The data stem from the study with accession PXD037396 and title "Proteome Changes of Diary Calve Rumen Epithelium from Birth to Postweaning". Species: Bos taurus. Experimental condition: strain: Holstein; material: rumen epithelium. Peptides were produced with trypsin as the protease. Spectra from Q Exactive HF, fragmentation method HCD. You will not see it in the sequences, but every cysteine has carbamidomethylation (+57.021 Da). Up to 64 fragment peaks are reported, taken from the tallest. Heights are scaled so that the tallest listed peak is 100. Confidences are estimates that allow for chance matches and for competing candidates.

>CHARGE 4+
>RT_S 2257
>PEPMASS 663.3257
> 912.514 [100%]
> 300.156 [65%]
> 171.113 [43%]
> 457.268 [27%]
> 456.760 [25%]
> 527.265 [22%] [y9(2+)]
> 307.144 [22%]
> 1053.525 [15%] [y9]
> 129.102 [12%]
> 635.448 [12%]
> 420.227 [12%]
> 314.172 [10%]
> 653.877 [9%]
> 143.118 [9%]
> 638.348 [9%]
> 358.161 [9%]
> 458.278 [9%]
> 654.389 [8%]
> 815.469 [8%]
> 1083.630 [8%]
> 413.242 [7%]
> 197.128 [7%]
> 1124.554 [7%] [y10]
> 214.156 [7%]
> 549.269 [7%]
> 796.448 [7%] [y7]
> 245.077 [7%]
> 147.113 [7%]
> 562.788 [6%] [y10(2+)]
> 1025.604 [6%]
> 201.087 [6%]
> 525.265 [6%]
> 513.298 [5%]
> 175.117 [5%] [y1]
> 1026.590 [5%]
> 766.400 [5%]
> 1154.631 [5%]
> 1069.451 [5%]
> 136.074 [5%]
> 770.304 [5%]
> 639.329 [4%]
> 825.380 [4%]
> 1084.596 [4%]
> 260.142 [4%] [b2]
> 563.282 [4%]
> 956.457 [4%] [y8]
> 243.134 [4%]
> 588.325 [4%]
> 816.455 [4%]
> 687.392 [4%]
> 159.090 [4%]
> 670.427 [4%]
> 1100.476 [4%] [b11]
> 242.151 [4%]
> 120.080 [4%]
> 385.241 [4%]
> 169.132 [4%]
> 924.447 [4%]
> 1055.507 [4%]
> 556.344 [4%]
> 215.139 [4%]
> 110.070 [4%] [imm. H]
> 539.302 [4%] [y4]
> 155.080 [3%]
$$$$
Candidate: MKPPAACTGDALDVVAPCSAVNHLR (confidence 90%)
Elemental formula: C111H184N34O35S3
Share of listed intensity explained: 13%
Cleavages seen: 8 of 24
Species: Bos taurus
Observed mass: 2649.274 Da
Order taken from the database: M1-K2, P3-A11, L12-V15, S19-V21, N22-L24
Looks chimeric with: VAELPGAVEALQK (2+, m/z 662.88): y1 147.113, b2 171.113, b3 300.156, b7 638.348, y9 912.514, y11 1154.631